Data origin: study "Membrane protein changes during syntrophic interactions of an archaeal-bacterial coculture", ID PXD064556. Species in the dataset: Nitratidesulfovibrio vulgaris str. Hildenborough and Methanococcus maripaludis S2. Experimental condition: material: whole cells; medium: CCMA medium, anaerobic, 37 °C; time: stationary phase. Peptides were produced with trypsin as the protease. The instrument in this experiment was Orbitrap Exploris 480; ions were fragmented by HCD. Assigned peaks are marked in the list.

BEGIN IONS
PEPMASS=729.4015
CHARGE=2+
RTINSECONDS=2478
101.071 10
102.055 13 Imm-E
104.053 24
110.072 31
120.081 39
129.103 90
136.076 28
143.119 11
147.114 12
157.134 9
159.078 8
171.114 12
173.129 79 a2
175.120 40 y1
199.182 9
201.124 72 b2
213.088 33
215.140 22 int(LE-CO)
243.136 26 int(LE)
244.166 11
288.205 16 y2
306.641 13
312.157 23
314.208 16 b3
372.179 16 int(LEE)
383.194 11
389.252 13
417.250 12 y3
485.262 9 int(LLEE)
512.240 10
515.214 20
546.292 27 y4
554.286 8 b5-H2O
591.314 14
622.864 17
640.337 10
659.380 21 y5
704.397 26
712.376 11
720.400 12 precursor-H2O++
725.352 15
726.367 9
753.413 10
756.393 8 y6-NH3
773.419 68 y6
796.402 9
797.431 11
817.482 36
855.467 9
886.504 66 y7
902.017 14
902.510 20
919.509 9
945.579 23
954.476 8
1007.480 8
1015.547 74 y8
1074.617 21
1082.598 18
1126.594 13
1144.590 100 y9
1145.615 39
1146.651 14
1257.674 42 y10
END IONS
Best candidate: SLLEELNLEELR [very strong, 99%]
Elemental formula: C63H108N16O23; Monoisotopic mass: 1456.7773 Da; Share of listed intensity explained: 49%; Bond coverage: 10 of 11; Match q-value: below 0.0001; Source protein: DNA-directed RNA polymerase subunit beta' (rpoC, Q727C6); Residues: 193-204; Neutral mass: 1456.788 Da; Order not shown by the fragments: S1-L2